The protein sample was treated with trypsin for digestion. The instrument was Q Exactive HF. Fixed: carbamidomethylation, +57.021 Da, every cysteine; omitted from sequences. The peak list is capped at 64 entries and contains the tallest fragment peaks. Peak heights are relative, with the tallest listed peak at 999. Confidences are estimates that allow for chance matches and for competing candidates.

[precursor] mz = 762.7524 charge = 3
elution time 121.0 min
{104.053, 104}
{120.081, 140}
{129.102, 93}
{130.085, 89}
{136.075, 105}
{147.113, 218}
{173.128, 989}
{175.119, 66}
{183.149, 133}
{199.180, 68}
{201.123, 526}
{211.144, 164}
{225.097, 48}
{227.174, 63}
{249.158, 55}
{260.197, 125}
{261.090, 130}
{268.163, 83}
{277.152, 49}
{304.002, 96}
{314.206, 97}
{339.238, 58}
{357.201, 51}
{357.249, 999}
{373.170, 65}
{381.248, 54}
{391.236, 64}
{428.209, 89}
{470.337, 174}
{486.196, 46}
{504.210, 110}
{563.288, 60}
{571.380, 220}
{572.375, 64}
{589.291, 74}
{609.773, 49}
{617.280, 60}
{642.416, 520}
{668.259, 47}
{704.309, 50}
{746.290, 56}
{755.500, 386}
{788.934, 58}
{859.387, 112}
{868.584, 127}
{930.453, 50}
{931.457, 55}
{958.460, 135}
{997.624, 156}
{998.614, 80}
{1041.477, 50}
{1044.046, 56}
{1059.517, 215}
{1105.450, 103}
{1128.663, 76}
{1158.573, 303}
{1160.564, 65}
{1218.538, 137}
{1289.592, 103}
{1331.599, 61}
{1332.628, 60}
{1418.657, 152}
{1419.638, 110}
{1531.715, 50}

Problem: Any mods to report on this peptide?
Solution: No reportable modification.

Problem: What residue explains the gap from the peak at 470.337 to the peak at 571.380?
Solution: The separation is 101.043, consistent with threonine (T) at residue mass 101.048.

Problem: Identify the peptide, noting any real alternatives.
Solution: SLLYQSHTEVMELIATLPLK
Reliability: confident, 99%
Lower-ranked matches: none in contention

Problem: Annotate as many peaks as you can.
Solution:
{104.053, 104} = M immonium
{120.081, 140} = ?
{129.102, 93} = y1-H2O
{130.085, 89} = y1-NH3
{136.075, 105} = Y immonium
{147.113, 218} = y1
{173.128, 989} = a2
{175.119, 66} = ?
{183.149, 133} = internal LP-CO
{199.180, 68} = internal LL-CO
{201.123, 526} = b2
{211.144, 164} = internal LP
{225.097, 48} = internal SH
{227.174, 63} = internal LL
{249.158, 55} = internal LY-CO
{260.197, 125} = y2
{261.090, 130} = internal ME
{268.163, 83} = ?
{277.152, 49} = internal LY
{304.002, 96} = ?
{314.206, 97} = b3
{339.238, 58} = y3-H2O
{357.201, 51} = ?
{357.249, 999} = y3
{373.170, 65} = ?
{381.248, 54} = ?
{391.236, 64} = ?
{428.209, 89} = ?
{470.337, 174} = y4
{486.196, 46} = ?
{504.210, 110} = ?
{563.288, 60} = ?
{571.380, 220} = y5
{572.375, 64} = ?
{589.291, 74} = ?
{609.773, 49} = ?
{617.280, 60} = ?
{642.416, 520} = y6
{668.259, 47} = ?
{704.309, 50} = ?
{746.290, 56} = ?
{755.500, 386} = y7
{788.934, 58} = y14-H2O²⁺
{859.387, 112} = ?
{868.584, 127} = y8
{930.453, 50} = ?
{931.457, 55} = ?
{958.460, 135} = ?
{997.624, 156} = y9
{998.614, 80} = ?
{1041.477, 50} = ?
{1044.046, 56} = ?
{1059.517, 215} = b9
{1105.450, 103} = ?
{1128.663, 76} = y10
{1158.573, 303} = b10
{1160.564, 65} = ?
{1218.538, 137} = ?
{1289.592, 103} = ?
{1331.599, 61} = ?
{1332.628, 60} = ?
{1418.657, 152} = b12
{1419.638, 110} = ?
{1531.715, 50} = ?